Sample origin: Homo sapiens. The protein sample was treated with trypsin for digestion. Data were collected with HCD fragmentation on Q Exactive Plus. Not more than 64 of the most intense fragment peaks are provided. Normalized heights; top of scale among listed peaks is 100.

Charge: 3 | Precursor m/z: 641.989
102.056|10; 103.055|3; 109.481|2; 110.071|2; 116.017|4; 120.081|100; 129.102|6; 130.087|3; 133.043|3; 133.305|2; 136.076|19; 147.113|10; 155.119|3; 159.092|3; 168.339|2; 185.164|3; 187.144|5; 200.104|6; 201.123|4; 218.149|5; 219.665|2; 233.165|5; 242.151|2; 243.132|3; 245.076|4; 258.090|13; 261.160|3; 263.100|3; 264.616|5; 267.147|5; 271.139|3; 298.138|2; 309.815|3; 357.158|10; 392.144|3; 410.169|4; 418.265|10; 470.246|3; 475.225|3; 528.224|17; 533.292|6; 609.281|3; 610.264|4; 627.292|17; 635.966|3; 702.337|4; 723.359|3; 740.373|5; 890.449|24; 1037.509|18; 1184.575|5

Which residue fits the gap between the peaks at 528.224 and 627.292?
It works out to 99.068, which fits valine (V) (residue mass 99.068).

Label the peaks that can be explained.
147.113 y1 +K; 218.149 y2 +A; 418.265 y4 +SI; 533.292 y5 +D; 267.147 y5^2; 890.449 y8 +DEL; 1037.509 y9 +F; 1184.575 y10 +F; 200.104 b2 +QA; 271.139 b3 +A; 528.224 b5 +PC[Carbamidomethyl]; 627.292 b6 +V; 740.373 b7 +L; 129.102 y1-H2O; 130.087 y1-NH3; 201.123 y2-NH3; 609.281 b6-H2O; 610.264 b6-NH3; 723.359 b7-NH3; 233.165 internal LF-CO; 243.132 internal EL; 245.076 internal DE; 258.090 internal PC[Carbamidomethyl]; 261.160 internal LF; 263.100 internal FD; 357.158 internal PC[Carbamidomethyl]V; 392.144 internal FDE; 410.169 internal FFD; 102.056 imm E; 120.081 imm F; 133.043 imm C(cam)

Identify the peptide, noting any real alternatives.
QAAPC[Carbamidomethyl]VLFFDELDSIAK (99%)

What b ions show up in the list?
b2, b3, b5, b6 and b7.

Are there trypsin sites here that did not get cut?
Missed cleavages: none.

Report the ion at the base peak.
The annotation at m/z 120.081 is imm F, which stands for the immonium ion of phenylalanine.

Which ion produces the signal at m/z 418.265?
The peak at m/z 418.265 is the ion y4, which here means the last 4 residues (SIAK), charge 1+.